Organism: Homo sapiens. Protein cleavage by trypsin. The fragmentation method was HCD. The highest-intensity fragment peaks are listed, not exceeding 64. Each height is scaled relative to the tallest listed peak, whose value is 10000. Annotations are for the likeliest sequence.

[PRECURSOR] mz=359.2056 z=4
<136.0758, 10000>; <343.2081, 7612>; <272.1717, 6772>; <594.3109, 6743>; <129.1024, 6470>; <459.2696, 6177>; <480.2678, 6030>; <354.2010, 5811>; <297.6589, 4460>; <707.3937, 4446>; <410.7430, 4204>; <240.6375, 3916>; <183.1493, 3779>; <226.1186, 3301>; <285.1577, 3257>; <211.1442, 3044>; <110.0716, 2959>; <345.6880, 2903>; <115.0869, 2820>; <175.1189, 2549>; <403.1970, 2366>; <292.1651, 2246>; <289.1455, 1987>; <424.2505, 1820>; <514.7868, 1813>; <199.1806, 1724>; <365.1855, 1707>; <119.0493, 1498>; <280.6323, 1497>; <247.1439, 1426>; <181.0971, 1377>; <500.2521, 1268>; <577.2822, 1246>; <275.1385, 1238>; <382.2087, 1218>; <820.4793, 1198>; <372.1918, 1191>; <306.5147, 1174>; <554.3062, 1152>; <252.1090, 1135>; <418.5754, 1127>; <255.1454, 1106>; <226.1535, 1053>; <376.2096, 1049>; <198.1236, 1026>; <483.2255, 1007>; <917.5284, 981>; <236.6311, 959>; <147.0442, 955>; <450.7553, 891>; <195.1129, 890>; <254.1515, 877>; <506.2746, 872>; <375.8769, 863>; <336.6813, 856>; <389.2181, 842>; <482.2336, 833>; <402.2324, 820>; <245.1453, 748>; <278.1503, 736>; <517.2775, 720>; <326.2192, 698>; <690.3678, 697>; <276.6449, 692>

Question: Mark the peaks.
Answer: 175.1189 = y1 +R; 272.1717 = y2 +P; 343.2081 = y3 +A; 480.2678 = y4 +H; 240.6375 = y4++; 594.3109 = y5 +N; 297.6589 = y5++; 707.3937 = y6 +I; 354.2010 = y6++; 820.4793 = y7 +L; 410.7430 = y7++; 917.5284 = y8 +P; 459.2696 = y8++; 306.5147 = y8+++; 424.2505 = y11+++ +KPQ; 292.1651 = b2 +YK; 389.2181 = b3 +P; 195.1129 = b3++; 517.2775 = b4 +Q; 255.1454 = y2-NH3; 577.2822 = y5-NH3; 289.1455 = y5-NH3++; 690.3678 = y6-NH3; 345.6880 = y6-NH3++; 402.2324 = y7-NH3++; 450.7553 = y8-NH3++; 514.7868 = y9-NH3++; 275.1385 = b2-NH3; 372.1918 = b3-NH3; 500.2521 = b4-NH3; 183.1493 = int PL-CO; 198.1236 = int PQ-CO; 211.1442 = int PL; 226.1186 = int PQ; 226.1535 = int KP; 252.1090 = int NH; 110.0716 = Imm-H; 136.0758 = Imm-Y

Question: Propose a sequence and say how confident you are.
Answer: YKPQPLINHAPR
Estimated confidence: 99%

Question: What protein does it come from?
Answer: Cyclin-dependent kinase 17 (CDK17, Q00537), residues 430 to 441.

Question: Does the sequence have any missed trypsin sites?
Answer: Missed sites: 0.